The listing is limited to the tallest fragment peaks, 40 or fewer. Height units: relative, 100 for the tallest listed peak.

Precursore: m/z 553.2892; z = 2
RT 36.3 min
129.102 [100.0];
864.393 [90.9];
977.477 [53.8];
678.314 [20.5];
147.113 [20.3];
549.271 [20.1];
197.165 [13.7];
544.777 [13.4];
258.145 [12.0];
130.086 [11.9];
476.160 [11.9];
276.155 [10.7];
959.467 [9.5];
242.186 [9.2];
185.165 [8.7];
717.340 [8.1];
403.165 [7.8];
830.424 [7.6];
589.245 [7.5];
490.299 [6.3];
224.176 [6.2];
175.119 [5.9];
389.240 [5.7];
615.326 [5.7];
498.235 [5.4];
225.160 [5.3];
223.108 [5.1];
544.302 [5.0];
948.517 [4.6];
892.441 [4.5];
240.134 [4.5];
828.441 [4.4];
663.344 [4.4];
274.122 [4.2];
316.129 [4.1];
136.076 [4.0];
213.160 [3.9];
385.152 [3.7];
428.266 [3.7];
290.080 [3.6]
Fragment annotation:
mz,ion
147.113,y1
276.155,y2
389.240,y3
549.271,y4
678.314,y5
864.393,y6
977.477,y7
242.186,b2
428.266,b3
717.340,b5
830.424,b6
959.467,b7
129.102,y1-H2O
130.086,y1-NH3
258.145,y2-H2O
224.176,b2-H2O
225.160,b2-NH3
544.777,p-NH3++
274.122,C[Carbamidomethyl]I internal
290.080,EC[Carbamidomethyl] internal
316.129,WE internal
385.152,EC[Carbamidomethyl]I-H2O internal
403.165,EC[Carbamidomethyl]I internal
476.160,WEC[Carbamidomethyl] internal
589.245,LWEC[Carbamidomethyl] internal
Best match: KLWEC[Carbamidomethyl]IEK, almost certain, 99%
Modifications: carbamidomethylation on C5; Monoisotopic mass: 1104.5638 Da; Precursor error: +0.1 ppm; Cleavages seen: 7 of 7; From protein: Iron-sulfur cluster carrier protein (SMUL_2402, A0AA86AQ77); Organism: Sulfurospirillum multivorans; Measured neutral mass: 1104.564 Da; Order taken from the database: none

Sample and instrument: The study covers Sulfurospirillum multivorans and Sulfurospirillum cavolei NBRC 109482. Sample conditions: material: cells; extract: crude extract, short SDS gel cleanup. The protease here was trypsin. Instrument: Orbitrap Fusion, HCD.